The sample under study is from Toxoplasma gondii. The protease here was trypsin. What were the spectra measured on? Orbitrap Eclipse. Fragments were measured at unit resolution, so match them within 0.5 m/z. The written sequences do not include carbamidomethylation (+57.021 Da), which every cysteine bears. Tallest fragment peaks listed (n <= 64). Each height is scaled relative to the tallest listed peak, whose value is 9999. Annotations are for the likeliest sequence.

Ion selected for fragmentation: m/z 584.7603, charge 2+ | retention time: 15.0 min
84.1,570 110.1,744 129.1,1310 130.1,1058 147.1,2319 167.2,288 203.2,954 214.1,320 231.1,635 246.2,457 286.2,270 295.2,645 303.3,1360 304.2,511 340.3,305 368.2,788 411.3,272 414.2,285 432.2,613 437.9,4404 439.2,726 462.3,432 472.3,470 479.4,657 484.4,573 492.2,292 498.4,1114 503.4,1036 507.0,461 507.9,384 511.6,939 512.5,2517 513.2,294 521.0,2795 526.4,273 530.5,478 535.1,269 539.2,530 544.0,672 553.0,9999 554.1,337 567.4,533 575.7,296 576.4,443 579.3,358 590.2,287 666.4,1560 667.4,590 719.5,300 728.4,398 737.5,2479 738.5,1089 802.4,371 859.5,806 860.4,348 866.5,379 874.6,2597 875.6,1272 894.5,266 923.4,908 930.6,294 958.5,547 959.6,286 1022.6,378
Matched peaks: y1 at 147.1, y2 at 246.2, y3 at 303.3, y5 at 579.3, y6 at 666.4, y7 at 737.5, y8 at 874.6, y8^2 at 437.9, y9^2 at 511.6, b2 at 295.2, b4 at 503.4, b5 at 590.2, b7 at 866.5, b8 at 923.4, b9 at 1022.6, y3-NH3 at 286.2, b3-H2O at 414.2, Imm-H at 110.1, y6 isotope at 667.4, y7 isotope at 738.5, y8 isotope at 875.6
Suggested sequence: M(+15.99)M(+15.99)HASFEGVK
Probability correct: 99%
Other candidates: none in contention
Chemical formula: C49H77N13O16S2 | Calculated mass: 1167.5053 Da | Mass error: +0.7 ppm | Backbone bonds with an ion: 8 of 9 | Organism: Toxoplasma gondii | Precursor neutral mass: 1167.506 Da | Residues whose order the peaks leave open: F6-E7